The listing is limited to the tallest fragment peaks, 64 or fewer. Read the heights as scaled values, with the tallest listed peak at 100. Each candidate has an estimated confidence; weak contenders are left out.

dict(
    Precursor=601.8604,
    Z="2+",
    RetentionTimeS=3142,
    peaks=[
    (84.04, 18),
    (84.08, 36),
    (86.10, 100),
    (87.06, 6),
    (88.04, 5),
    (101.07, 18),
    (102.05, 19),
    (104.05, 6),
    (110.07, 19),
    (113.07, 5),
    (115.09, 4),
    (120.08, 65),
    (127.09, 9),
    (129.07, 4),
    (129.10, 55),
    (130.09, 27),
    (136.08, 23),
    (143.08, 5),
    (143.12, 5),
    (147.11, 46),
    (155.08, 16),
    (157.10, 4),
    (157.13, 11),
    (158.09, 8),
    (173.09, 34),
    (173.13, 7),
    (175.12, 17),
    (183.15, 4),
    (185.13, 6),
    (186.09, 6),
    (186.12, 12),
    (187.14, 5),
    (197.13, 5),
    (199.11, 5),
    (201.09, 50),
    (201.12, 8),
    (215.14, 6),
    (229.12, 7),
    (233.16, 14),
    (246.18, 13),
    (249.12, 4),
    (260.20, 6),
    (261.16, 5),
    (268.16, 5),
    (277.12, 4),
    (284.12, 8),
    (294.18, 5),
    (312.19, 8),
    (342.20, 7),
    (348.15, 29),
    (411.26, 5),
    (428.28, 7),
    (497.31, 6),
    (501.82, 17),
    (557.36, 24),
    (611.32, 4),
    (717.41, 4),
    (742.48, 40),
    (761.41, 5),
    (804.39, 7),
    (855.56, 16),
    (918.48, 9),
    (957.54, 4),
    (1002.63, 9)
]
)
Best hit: AEFLGKPTIVK (0.99)
Mods: none
Elemental formula: C57H95N13O15
Calculated monoisotopic mass: 1201.7071 Da
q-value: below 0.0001
From protein: non-specific serine/threonine protein kinase (TP53RK, A0A671YH52)
Species: Sparus aurata
Order not fixed by the main ion series: A1-E2, G5-K6, P7-I9
What each peak is:
86.10	L/I immonium
120.08	F immonium
129.10	y1-H2O
201.09	b2
147.11	y1
742.48	y7
84.08	K-NH3 immonium
173.09	a2
348.15	b3
130.09	y1-NH3
557.36	y5
102.05	E immonium
84.04	E-H2O immonium
501.82	y9^2
855.56	y8
233.16	int FL-CO
246.18	y2
186.12	int GK
1002.63	y9
312.19	int PTI
428.28	y8^2
215.14	int TI
187.14	int TI-CO
294.18	int PTI-H2O
197.13	int TI-H2O
261.16	int FL
411.26	int PTIV
199.11	int PT
957.54	b9
249.12	int EF-CO
277.12	int EF

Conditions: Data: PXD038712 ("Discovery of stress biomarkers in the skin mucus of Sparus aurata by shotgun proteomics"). Organism: Sparus aurata. Sample conditions: material: skin mucus; treatment: hypoxia. The protease used was trypsin. MS/MS acquired on Q Exactive.